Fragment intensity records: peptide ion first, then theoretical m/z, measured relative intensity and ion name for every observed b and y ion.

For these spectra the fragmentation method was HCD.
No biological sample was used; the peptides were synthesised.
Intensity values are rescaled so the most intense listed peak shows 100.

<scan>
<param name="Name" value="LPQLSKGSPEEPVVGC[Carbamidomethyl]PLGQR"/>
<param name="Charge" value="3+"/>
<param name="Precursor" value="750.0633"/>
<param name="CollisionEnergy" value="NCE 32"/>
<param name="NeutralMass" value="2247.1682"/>
<MZ>175.119 211.144 285.672 303.178 339.203 360.199 365.687 443.732 452.287 473.283 493.266 519.285 539.319 541.792 570.336 583.806 632.333 667.414 681.867 724.435 730.366 787.388 811.467 855.436 886.456 888.453 898.952 908.520 955.494 985.525 1019.523 1037.563 1082.578 1166.605 1211.620 1362.726 1437.715</MZ>
<i>6 7 4 1 12 9 4 2 6 4 1 4 3 22 44 10 20 3 6 1 17 100 9 2 72 7 2 1 2 16 4 5 42 21 3 2 3</i>
<ann>"y1" "b2" "y5++" "y2" "b3" "y3" "y6++" "y8++" "b4" "y4" "y9++" "b10++" "b5" "y10++" "y5" "b11++" "b12++" "b6" "b13++" "b7" "y6" "y7" "b8" "y16++" "y8" "b17++" "y17++" "b9" "y18++" "y9" "y19++" "b10" "y10" "b11" "y11" "b13" "y13"</ann>
</scan>

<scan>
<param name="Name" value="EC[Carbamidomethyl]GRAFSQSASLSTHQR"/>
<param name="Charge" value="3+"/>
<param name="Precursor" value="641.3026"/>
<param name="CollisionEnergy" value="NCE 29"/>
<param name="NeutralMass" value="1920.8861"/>
<MZ>175.119 220.622 271.146 290.081 303.178 314.662 371.204 414.720 440.236 450.238 468.703 493.754 503.203 512.219 541.284 547.738 574.240 591.254 628.316 721.309 741.400 808.341 816.914 828.432 899.469 936.399 986.501 1023.431 1094.468 1181.500 1294.584</MZ>
<i>12 3 3 3 12 15 9 21 18 9 9 9 32 12 32 9 3 12 100 9 35 12 12 74 26 15 26 9 12 9 3</i>
<ann>"y1" "y3++" "y4++" "b2" "y2" "y5++" "y6++" "y7++" "y3" "y8++" "b8++" "y9++" "b4" "b9++" "y4" "b10++" "b5" "b11++" "y5" "b6" "y6" "b7" "y15++" "y7" "y8" "b8" "y9" "b9" "b10" "b11" "b12"</ann>
</scan>

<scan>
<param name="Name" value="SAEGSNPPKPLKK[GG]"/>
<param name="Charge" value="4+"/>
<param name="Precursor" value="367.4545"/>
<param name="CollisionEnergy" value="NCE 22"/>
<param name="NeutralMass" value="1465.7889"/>
<MZ>131.081 159.076 261.156 288.119 300.197 307.868 345.140 345.882 364.245 374.893 389.251 393.900 412.771 432.173 436.914 460.593 461.298 518.319 546.215 561.835 590.346 599.388 654.867 824.535</MZ>
<i>80 48 4 4 3 4 1 2 3 5 3 4 11 1 1 2 100 8 1 18 31 17 5 4</i>
<ann>"y1++" "b2" "y1" "b3" "y4++" "y7+++" "b4" "y8+++" "y5++" "y9+++" "y2" "y10+++" "y6++" "b5" "y11+++" "y12+++" "y7++" "y8++" "b6" "y9++" "y10++" "y4" "y11++" "y6"</ann>
</scan>

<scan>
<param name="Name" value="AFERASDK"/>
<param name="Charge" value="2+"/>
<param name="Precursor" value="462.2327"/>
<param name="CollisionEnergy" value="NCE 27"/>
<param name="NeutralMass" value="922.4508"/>
<MZ>147.113 219.113 426.714 662.326 705.353 777.353</MZ>
<i>88 12 25 12 50 100</i>
<ann>"y1" "b2" "y7++" "b6" "y6" "b7"</ann>
</scan>

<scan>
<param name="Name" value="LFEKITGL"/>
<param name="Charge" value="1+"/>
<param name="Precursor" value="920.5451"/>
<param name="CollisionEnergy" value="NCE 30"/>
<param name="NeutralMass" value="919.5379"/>
<MZ>261.160 290.171 390.202 403.255 518.297 531.350 631.381 660.393 732.429 789.451 807.461</MZ>
<i>52 3 47 2 43 19 100 11 36 10 4</i>
<ann>"b2" "y3" "b3" "y4" "b4" "y5" "b5" "y6" "b6" "b7" "y7"</ann>
</scan>

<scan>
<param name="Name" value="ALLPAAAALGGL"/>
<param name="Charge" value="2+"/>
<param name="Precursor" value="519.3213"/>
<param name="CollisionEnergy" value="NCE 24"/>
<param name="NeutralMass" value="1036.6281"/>
<MZ>132.102 185.128 189.123 246.145 298.213 359.229 395.265 430.266 466.302 501.303 537.340 572.340 608.377 643.377 679.414 740.430 792.498 849.519 853.514 906.541</MZ>
<i>50 76 55 61 51 32 4 46 8 39 34 8 34 3 43 100 21 15 7 17</i>
<ann>"y1" "b2" "y2" "y3" "b3" "y4" "b4" "y5" "b5" "y6" "b6" "y7" "b7" "y8" "b8" "y9" "b9" "b10" "y10" "b11"</ann>
</scan>

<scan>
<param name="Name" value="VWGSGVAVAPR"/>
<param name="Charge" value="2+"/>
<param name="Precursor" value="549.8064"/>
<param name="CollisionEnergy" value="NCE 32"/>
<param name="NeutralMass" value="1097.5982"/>
<MZ>175.119 272.172 286.155 343.209 442.277 487.230 500.272 513.314 612.383 669.404 756.436 813.458 999.537</MZ>
<i>4 3 14 7 5 2 2 20 4 12 15 100 7</i>
<ann>"y1" "y2" "b2" "y3" "y4" "b5" "y10++" "y5" "y6" "y7" "y8" "y9" "y10"</ann>
</scan>

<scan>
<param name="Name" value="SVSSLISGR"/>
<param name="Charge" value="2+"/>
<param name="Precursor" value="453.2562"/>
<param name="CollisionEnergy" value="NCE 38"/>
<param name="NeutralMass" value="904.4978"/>
<MZ>175.119 187.108 232.140 274.140 319.172 432.257 545.341 632.373 719.405</MZ>
<i>16 34 6 4 29 44 19 22 100</i>
<ann>"y1" "b2" "y2" "b3" "y3" "y4" "y5" "y6" "y7"</ann>
</scan>

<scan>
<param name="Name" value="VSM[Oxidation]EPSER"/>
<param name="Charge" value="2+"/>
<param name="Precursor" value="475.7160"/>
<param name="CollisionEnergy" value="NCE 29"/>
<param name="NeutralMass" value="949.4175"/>
<MZ>175.119 187.108 244.627 334.143 382.666 426.182 463.186 488.246 617.289 764.324 851.356</MZ>
<i>11 21 3 3 20 33 4 100 55 39 41</i>
<ann>"y1" "b2" "y4++" "b3" "y6++" "y7++" "b4" "y4" "y5" "y6" "y7"</ann>
</scan>

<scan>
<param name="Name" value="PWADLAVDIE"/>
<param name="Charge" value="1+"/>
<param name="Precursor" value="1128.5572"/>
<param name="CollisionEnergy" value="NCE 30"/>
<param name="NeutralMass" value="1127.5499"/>
<MZ>284.139 355.176 470.203 583.287 654.325 753.393 868.420</MZ>
<i>48 35 100 34 55 14 35</i>
<ann>"b2" "b3" "b4" "b5" "b6" "b7" "b8"</ann>
</scan>

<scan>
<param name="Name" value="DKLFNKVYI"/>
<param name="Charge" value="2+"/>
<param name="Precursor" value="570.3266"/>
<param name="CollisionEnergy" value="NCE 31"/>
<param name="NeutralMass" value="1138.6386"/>
<MZ>132.102 244.129 295.165 357.213 423.248 504.282 504.779 512.813 522.329 618.325 636.372 746.420 783.440 845.488 896.524 1008.551</MZ>
<i>27 66 100 64 8 16 21 15 16 6 20 26 42 52 27 13</i>
<ann>"y1" "b2" "y2" "b3" "b7++" "b4" "b8++" "y8++" "y4" "b5" "y5" "b6" "y6" "b7" "y7" "b8"</ann>
</scan>

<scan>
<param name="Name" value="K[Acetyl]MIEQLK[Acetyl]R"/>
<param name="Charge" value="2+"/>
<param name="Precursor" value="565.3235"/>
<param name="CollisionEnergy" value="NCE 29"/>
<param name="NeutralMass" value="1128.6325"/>
<MZ>175.119 302.153 345.224 414.751 415.237 458.309 544.280 586.367 672.339 715.410 785.423 828.494 955.528 959.534</MZ>
<i>11 46 10 2 18 12 4 22 2 58 2 100 2 26</i>
<ann>"y1" "b2" "y2" "y6++" "b3" "y3" "b4" "y4" "b5" "y5" "b6" "y6" "b7" "y7"</ann>
</scan>